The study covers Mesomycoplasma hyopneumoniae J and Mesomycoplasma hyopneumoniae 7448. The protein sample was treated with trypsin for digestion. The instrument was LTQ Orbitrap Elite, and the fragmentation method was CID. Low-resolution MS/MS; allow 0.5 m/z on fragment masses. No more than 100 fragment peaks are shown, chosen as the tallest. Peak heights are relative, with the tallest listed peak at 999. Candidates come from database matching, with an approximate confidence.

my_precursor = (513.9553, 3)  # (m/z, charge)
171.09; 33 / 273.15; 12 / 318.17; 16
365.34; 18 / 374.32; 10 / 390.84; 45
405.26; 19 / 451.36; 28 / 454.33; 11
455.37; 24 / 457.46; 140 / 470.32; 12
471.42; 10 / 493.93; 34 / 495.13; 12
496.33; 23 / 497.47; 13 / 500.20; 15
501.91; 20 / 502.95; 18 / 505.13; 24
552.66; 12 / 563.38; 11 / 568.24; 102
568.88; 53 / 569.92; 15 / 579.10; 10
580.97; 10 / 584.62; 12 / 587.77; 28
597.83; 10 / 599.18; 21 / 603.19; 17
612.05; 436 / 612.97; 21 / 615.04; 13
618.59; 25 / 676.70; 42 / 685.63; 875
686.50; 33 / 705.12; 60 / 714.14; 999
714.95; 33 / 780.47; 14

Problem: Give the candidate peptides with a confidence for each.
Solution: LGFSILETGKEFAK
Confidence: near certain

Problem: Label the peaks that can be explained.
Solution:
  171.09 b(2)
  390.84 y(7)^2
  455.37 y(8)^2
  457.46 y(12)^3
  568.24 y(10)^2
  612.05 y(11)^2
  685.63 y(12)^2
  714.14 y(13)^2

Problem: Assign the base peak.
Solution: m/z 714.14: y(13)^2, the last 13 residues (GFSILETGKEFAK), charge 2+.

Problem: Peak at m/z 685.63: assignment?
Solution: Assignment for m/z 685.63: y(12)^2, i.e. the last 12 residues (FSILETGKEFAK), charge 2+.

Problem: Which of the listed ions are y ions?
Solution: y7, y8, y10, y11, y12 and y13.